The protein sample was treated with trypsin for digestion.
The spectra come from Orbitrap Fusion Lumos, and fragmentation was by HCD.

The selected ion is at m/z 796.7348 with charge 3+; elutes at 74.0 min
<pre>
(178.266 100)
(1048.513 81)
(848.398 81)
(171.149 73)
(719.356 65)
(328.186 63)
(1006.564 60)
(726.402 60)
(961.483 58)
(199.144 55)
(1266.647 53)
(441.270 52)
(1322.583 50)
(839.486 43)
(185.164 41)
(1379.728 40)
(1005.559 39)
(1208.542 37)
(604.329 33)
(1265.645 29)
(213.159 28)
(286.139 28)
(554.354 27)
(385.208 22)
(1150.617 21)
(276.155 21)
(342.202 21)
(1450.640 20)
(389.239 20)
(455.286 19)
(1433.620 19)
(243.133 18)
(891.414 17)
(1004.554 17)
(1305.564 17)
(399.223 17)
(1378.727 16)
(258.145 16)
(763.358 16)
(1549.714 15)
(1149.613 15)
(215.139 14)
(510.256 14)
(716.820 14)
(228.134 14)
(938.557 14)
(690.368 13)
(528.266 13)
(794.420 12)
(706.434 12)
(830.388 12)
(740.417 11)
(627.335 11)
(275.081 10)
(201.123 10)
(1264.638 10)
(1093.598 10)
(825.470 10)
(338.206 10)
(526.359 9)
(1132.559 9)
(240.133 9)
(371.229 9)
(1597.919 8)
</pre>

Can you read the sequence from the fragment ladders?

Precursor: m/z 796.7348; charge: 3+; neutral mass: 2387.183 Da.

Series: y; read from: C-terminus; start: water plus a proton (19.018):
y2 276.155: +257.137 = a gap that may be E + K, or R + T (this step gives no order)
y3 389.239: +113.084 = L/I
y5 604.329: +215.090 = a gap that may be N + T, or Q + S (this step gives no order)
y6 719.356: +115.027 = D
y7 848.398: +129.042 = E
y8 961.483: +113.085 = L/I
y9 1048.513: +87.030 = S
y10 1208.542: +160.029 = C(+57.02)
y11 1322.583: +114.041 = N
y12 1450.640: +128.057 = Q
y13 1549.714: +99.074 = V
MH+ - last y ion: 838.48 = an unassigned stretch

From a start of one proton (1.007), the b ions read from the N-terminal end:
b2 199.144: +198.137 = perhaps V + V
b3 328.186: +129.042 = E
b4 441.270: +113.084 = L/I
b5 554.354: +113.084 = L/I
b7 726.402: +172.048 = a gap that may be D + G (this step gives no order)
b8 839.486: +113.084 = L/I
b9 938.557: +99.071 = V

Together the steps give [198.137]ELL[172.048]LVQNC[Carbamidomethyl]SLED[215.090]L[257.137], with each open stretch written as its mass. Read L as L or I.

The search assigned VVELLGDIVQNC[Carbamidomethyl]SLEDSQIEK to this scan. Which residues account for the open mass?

198.137: VV, 198.137 by calculation
172.048: GD, 172.048 by calculation
215.090: SQ, 215.091 by calculation
257.137: EK, 257.138 by calculation
Peptide mass: 2387.189 Da (calculated).

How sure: high
Matched peaks: 276.16 y(2), 389.24 y(3), 604.33 y(5), 719.36 y(6), 848.40 y(7), 961.48 y(8), 1048.51 y(9), 1208.54 y(10), 1322.58 y(11), 1450.64 y(12), 1549.71 y(13), 199.14 b(2), 328.19 b(3), 441.27 b(4), 554.35 b(5), 726.40 b(7), 839.49 b(8), 938.56 b(9), 258.15 y(2)-H2O, 371.23 y(3)-H2O, 830.39 y(7)-H2O, 1305.56 y(11)-NH3, 1433.62 y(12)-NH3, 716.82 y(12)-H2O 2+, 171.15 a(2), 526.36 a(5), 185.16 int. IV-CO, 201.12 int. SL, 213.16 int. IV, 215.14 int. EL-CO, 228.13 int. VQ, 243.13 int. EL, 275.08 int. NC[Carbamidomethyl], 286.14 int. LGD, 342.20 int. VEL, 385.21 int. GDIV, 399.22 int. LLGD, 455.29 int. VELL